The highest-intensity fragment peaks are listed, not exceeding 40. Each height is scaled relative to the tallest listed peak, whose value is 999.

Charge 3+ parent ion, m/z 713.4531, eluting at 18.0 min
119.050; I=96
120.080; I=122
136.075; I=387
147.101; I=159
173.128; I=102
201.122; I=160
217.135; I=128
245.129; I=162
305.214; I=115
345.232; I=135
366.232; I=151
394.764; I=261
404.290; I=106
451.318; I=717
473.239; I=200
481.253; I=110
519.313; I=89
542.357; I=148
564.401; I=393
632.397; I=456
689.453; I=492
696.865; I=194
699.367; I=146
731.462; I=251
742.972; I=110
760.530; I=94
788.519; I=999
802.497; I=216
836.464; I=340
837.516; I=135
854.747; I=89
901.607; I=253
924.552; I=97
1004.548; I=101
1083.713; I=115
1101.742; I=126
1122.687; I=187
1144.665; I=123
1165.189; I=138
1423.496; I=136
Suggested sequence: (+304.21)-TLLGVILSISC(+57.02)LLK(+304.21)
Estimated confidence: confident
Competing matches: -
Elemental formula: C86[13C]14H178N18[15N]4O25S; Precursor mass error: -1.4 ppm; Share of listed intensity explained: 46%; Backbone bonds with an ion: 8 of 13; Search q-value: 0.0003; From protein: Ubiquitin conjugation factor E4 A (UBE4A, Q14139); Protein positions: 328-341; Protein's organism: Homo sapiens; Observed mass: 2137.337 Da
Peak annotations: 451.318 (y1 +K(+304.21)), 564.401 (y2 +L), 837.516 (y4 +C(+57.02)L), 924.552 (y5 +S), 519.313 (y6(2+) +I), 689.453 (b4), 788.519 (b5 +V), 901.607 (b6 +I), 1101.742 (b8 +LS), 1083.713 (b8-H2O), 760.530 (a5), 173.128 (internal-LS-CO), 201.122 (internal-LS), 305.214 (whole tag)

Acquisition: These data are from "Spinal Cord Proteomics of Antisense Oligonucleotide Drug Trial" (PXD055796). The biological source of the sample is Homo sapiens. The digestion used trypsin. Instrument: Orbitrap Astral (fragmentation by HCD).